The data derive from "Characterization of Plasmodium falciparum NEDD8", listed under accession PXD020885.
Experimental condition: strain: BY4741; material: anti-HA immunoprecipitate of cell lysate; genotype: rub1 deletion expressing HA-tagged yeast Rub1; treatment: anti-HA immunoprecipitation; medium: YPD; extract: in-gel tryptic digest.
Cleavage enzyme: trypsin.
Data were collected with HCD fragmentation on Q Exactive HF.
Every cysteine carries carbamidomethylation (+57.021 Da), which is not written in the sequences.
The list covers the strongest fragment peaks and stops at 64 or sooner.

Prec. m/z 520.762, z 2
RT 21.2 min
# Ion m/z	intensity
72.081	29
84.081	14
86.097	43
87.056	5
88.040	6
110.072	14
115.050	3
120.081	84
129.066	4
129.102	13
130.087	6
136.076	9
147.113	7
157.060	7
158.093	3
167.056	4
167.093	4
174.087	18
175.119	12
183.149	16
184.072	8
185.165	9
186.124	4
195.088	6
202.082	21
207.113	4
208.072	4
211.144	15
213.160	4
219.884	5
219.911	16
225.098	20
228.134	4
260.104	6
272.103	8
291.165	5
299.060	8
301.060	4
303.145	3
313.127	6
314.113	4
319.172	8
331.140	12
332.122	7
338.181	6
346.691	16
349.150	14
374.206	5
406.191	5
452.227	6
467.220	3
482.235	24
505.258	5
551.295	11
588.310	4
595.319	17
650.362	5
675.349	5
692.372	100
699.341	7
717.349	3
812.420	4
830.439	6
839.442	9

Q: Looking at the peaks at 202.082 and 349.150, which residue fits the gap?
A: Peak-to-peak difference 147.068; matches phenylalanine (F), residue mass 147.068.

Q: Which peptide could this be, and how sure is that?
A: NSFPLYSGR [very strong]

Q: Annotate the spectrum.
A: L/I immonium at 86.097; a1 at 87.056; F immonium at 120.081; Y immonium at 136.076; y1-NH3 at 158.093; a2 at 174.087; y1 at 175.119; PL-CO internal at 183.149; b2-H2O at 184.072; b2 at 202.082; PL internal at 211.144; y3 at 319.172; b3-H2O at 331.140; b3-NH3 at 332.122; y6^2 at 346.691; b3 at 349.150; PLY internal at 374.206; y4 at 482.235; y5 at 595.319; y6-NH3 at 675.349; y6 at 692.372; y7 at 839.442

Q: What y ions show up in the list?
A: y1, y3, y4, y5, y6 and y7.

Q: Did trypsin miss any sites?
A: No missed cleavages.